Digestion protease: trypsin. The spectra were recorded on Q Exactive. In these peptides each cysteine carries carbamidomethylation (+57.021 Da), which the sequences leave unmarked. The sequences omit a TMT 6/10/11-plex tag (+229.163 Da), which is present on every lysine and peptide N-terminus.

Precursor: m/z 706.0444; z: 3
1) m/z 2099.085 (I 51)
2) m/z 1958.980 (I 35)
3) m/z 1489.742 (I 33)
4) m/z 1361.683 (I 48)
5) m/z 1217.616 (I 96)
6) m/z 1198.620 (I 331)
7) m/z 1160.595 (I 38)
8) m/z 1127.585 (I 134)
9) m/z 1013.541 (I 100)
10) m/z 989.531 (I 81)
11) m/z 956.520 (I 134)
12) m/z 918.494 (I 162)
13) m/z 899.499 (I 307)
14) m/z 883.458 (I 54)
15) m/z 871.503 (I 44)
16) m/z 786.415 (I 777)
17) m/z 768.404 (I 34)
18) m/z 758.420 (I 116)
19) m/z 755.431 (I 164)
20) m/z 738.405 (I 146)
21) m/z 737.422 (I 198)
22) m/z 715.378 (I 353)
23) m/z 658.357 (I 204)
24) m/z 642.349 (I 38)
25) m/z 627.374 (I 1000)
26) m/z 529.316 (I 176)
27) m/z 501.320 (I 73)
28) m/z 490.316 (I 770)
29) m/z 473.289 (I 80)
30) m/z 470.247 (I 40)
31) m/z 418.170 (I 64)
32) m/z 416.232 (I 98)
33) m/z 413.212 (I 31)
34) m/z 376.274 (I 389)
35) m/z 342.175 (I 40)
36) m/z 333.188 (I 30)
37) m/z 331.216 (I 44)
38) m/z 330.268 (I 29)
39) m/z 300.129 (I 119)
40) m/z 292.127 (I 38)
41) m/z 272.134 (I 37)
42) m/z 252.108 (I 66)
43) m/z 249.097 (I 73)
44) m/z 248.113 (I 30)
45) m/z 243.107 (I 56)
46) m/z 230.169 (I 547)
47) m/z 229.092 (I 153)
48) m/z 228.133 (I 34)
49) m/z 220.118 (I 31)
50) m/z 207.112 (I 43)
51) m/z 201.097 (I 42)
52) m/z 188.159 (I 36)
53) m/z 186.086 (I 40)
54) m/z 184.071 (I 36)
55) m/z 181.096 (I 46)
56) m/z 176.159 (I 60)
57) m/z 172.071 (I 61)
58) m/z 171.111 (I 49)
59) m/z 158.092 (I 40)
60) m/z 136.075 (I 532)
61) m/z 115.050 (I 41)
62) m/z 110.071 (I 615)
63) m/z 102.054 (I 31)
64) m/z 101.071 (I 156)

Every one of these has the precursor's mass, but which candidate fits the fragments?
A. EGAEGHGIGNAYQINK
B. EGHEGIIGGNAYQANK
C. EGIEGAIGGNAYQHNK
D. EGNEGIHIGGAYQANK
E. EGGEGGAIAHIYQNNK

EGIEGAIGGNAYQHNK, labeled C.

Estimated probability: 0.99
Fragment annotation: 627.37: y3 | 786.42: b6 | 490.32: y2 | 110.07: H immonium | 230.17: cleaved tag | 136.08: Y immonium | 376.27: y1 | 715.38: b5 | 1198.62: b11 | 899.50: b7 | 658.36: b4 | 737.42: y4-H2O | 529.32: b3 | 755.43: y4 | 918.49: y5 | 101.07: Q immonium | 229.09: internal-GGN | 738.41: y4-NH3 | 1127.59: b10 | 956.52: b8 | 300.13: internal-GGNA | 758.42: a6 | 1013.54: b9 | 416.23: b2 | 1217.62: y9 | 989.53: y6 | 473.29: y2-NH3 | 501.32: a3 | 252.11: internal-HN | 172.07: internal-GN | 243.11: internal-GNA | 171.11: internal-GI | 1361.68: b12 | 871.50: a7 | 331.22: a1 | 115.05: internal-GG | 342.18: internal-IGGN | 158.09: internal-NA-CO | 186.09: internal-NA | 1160.60: y8 | 292.13: internal-YQ | 768.40: b6-H2O | 228.13: internal-IGG | 1489.74: b13 | 102.05: E immonium